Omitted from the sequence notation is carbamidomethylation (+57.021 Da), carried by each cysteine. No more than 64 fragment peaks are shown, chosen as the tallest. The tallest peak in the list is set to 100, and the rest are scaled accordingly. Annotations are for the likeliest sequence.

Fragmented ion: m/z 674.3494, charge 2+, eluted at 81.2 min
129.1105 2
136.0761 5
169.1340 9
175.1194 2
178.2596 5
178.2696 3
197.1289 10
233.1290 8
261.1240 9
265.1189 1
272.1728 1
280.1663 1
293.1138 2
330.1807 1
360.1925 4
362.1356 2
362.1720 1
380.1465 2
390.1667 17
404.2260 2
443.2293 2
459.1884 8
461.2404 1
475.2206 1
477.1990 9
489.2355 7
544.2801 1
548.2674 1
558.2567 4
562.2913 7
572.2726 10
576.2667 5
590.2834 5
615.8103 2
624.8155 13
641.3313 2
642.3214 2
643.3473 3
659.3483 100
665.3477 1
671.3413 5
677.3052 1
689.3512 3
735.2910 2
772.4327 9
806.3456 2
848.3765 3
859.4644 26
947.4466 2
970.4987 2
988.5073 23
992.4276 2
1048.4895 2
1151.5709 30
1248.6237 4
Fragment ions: y(1) (175.12) | y(4) (404.23) | y(6) (562.29) | y(7) (659.35) | y(7) 2+ (330.18) | y(8) (772.43) | y(9) (859.46) | y(10) (988.51) | y(11) (1151.57) | y(12) (1248.62) | y(12) 2+ (624.82) | b(2) (197.13) | b(3) (360.19) | b(4) (489.24) | b(5) (576.27) | b(6) (689.35) | y(6)-H2O (544.28) | y(7)-H2O (641.33) | y(7)-NH3 (642.32) | y(10)-H2O (970.50) | y(12)-H2O 2+ (615.81) | b(5)-H2O (558.26) | b(6)-H2O (671.34) | a(2) (169.13) | a(4) (461.24) | p-H2O 2+ (665.35) | internal PY-CO (233.13) | internal PY (261.12) | internal YE-CO (265.12) | internal YE (293.11) | internal YES-H2O (362.14) | internal YES (380.15) | internal PYE (390.17) | internal PYES (477.20) | internal PYESI (590.28) | Imm-Y (136.08)
Interpretation: VPYESIPGTAASR
Chance of being right: 99%
Modifications: none
Monoisotopic mass: 1346.6830 Da
Mass error: +0.9 ppm
Explained intensity: 87%
Bonds covered: 9 of 12
Precursor neutral mass: 1346.684 Da
Residues whose order the peaks leave open: G8-T9, A10-S12
Probable co-eluting peptide: GEITVLDNDDTR, 2+, precursor 674.32. Ions: y(6) (735.29) | y(7) (848.38) | y(8) (947.45) | y(9) (1048.49)

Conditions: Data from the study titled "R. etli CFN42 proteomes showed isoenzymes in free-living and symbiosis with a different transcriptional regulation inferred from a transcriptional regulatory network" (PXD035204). The sample was obtained from Rhizobium etli CFN 42. Experimental condition: strain: CFN42; material: free-living cells; setting: free-living culture; time: 6 h growth; medium: minimal medium with ammonium chloride and succinate. Cleaved with trypsin. The fragmentation method was HCD, and the measurements were made on LTQ.